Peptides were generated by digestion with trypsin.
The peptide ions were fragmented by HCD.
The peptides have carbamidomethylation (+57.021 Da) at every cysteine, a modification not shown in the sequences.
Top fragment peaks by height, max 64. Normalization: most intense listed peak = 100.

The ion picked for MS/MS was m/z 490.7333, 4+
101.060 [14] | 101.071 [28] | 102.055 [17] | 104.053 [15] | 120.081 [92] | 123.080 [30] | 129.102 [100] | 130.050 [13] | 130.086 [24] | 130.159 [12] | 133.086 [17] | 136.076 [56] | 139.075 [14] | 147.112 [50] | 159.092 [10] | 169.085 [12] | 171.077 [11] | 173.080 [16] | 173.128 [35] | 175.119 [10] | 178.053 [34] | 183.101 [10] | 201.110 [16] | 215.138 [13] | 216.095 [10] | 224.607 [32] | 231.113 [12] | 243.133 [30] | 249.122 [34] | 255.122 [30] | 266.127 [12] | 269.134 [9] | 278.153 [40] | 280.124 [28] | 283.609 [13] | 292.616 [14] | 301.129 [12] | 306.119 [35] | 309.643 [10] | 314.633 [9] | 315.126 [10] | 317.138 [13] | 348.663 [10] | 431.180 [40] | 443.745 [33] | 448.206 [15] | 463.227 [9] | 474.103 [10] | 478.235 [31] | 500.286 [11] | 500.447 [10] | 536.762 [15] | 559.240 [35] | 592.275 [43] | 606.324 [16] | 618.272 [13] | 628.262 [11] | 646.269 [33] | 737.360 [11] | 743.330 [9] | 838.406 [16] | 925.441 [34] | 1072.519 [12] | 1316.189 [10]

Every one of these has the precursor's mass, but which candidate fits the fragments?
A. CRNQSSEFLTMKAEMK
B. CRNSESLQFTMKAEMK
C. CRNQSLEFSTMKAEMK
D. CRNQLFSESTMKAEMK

Candidate C, CRNQSLEFSTMKAEMK. Matched fragment ions of the b and y series: 12 for A, 9 for B, 16 for C and 13 for D.

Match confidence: confident, 99%
Peak identities:
147.112 → y(1)
278.153 → y(2)
478.235 → y(4)
606.324 → y(5)
737.360 → y(6)
838.406 → y(7)
925.441 → y(8)
463.227 → y(8)++
1072.519 → y(9)
536.762 → y(9)++
317.138 → b(2)
431.180 → b(3)
216.095 → b(3)++
559.240 → b(4)
280.124 → b(4)++
646.269 → b(5)
129.102 → y(1)-H2O
130.086 → y(1)-NH3
592.275 → y(10)-H2O++
628.262 → b(5)-H2O
314.633 → b(5)-H2O++
315.126 → b(5)-NH3++
618.272 → a(5)
215.138 → internal-LE-CO
243.133 → internal-LE
101.071 → immonium Q
102.055 → immonium E
104.053 → immonium M
120.081 → immonium F